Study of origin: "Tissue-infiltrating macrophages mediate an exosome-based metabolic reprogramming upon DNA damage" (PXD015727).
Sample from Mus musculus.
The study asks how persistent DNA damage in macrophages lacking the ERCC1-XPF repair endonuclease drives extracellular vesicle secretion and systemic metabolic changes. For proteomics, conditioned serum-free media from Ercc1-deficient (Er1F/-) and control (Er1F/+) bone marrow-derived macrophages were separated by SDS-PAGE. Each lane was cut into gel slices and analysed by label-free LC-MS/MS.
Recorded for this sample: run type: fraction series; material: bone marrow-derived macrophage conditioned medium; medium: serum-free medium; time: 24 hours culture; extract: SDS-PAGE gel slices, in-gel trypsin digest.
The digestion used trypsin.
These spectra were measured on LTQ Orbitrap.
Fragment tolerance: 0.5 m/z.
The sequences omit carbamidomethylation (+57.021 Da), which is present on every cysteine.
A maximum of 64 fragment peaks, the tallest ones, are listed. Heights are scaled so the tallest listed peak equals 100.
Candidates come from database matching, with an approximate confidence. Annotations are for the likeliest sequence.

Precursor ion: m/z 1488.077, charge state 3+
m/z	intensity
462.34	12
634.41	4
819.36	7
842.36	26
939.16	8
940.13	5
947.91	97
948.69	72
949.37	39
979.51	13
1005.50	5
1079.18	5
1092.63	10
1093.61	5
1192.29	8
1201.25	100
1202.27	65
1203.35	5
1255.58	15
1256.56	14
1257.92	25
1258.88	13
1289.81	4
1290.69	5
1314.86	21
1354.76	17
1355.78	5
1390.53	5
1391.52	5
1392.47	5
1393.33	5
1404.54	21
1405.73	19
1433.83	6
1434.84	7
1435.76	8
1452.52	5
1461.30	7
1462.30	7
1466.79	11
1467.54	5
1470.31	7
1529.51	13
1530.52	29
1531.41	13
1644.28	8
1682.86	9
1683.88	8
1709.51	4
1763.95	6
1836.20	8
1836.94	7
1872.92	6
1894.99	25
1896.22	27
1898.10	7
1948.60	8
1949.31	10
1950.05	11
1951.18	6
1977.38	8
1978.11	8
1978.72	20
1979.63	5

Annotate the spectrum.
462.34  y4
634.41  y6
819.36  y8
842.36  y15^2+
947.91  y17^2+
979.51  y9
1005.50  y18^2+
1079.18  y19^2+
1092.63  y10
1093.61  y10 iso1
1192.29  y21-H2O^2+
1201.25  y21^2+
1255.58  y11
1256.56  y11 iso1
1257.92  y22^2+
1289.81  b11
1354.76  y12
1355.78  y12 iso1
1435.76  y26^2+
1470.31  y27-H2O^2+
1682.86  y15
1683.88  y15 iso1
1894.99  y17
1977.38  y36^2+

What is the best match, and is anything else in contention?
HLEEPLSLQELDTSSGVLLPFFDPDTNIVYLCGKGDSSIR (prob. 99%)

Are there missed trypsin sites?
1; cleavage was missed after K34.

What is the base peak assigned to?
m/z 1201.25 is labelled y21^2+, which refers to the last 21 residues (PFFDPDTNIVYLCGKGDSSIR), charge 2+.